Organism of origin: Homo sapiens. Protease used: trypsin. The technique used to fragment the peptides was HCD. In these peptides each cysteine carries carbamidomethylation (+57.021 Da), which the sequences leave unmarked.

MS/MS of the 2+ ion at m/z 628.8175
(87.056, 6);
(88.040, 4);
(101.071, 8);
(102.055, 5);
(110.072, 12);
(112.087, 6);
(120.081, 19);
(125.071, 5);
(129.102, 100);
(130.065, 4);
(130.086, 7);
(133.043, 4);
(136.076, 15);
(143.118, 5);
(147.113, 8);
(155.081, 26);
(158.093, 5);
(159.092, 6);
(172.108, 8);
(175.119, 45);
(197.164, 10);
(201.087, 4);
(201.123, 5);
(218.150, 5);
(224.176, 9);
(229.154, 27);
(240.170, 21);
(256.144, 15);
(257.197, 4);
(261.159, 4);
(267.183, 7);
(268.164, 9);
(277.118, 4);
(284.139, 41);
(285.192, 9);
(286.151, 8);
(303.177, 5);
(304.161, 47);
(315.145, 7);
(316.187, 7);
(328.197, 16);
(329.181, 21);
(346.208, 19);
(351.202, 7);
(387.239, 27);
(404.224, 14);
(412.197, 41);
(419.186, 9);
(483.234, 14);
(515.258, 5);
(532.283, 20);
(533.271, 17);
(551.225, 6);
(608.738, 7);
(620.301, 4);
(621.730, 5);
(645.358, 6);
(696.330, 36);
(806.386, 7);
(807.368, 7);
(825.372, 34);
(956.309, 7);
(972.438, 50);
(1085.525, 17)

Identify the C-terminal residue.
The residue is arginine (R).

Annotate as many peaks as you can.
y1 +R	175.119
y2 +Q	303.177
y3 +T	404.224
y4 +E	533.271
y5 +Y	696.330
y6 +E	825.372
y7 +F	972.438
y8 +I	1085.525
b1 +(+43.01)-K	172.108
b2 +I	285.192
y1-NH3	158.093
y2-NH3	286.151
y4-H2O	515.258
y6-H2O	807.368
b2-H2O	267.183
b2-NH3	268.164
a2	257.197
parent-NH3++	620.301
imm. Q	101.071
imm. E	102.055
imm. R-NH3	112.087
imm. F	120.081
imm. Y	136.076

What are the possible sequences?
(+43.01)-KIFEYETQR
Match probability: 99%

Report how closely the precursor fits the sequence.
Theoretical m/z = 628.8171, thus error = +0.6 ppm.